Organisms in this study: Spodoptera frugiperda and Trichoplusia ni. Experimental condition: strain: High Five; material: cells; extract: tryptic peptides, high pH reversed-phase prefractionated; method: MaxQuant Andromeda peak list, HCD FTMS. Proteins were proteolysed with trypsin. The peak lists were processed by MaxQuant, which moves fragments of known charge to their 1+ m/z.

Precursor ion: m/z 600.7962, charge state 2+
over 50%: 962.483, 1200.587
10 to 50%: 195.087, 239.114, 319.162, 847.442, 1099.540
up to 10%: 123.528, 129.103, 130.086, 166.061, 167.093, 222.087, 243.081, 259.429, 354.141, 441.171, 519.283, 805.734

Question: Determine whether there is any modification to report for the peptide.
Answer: No, none to report.

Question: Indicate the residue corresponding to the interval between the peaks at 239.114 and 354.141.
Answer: The match is aspartate (D): gap 115.027, residue mass 115.027.

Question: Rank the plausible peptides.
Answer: THDSIQSIGDK (0.99)

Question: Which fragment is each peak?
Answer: y3 +GDK 319.162, y5 +SI 519.283, y8 +SIQ 847.442, y9 +D 962.483, y10 +H 1099.540, b2 +TH 239.114, b3 +D 354.141, b4 +S 441.171, y1-H2O 129.103, y1-NH3 130.086, prec 1200.587

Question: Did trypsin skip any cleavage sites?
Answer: None were missed.

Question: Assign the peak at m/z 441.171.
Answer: The ion b4 gives the peak at m/z 441.171; it corresponds to the first 4 residues (THDS), charge 1+.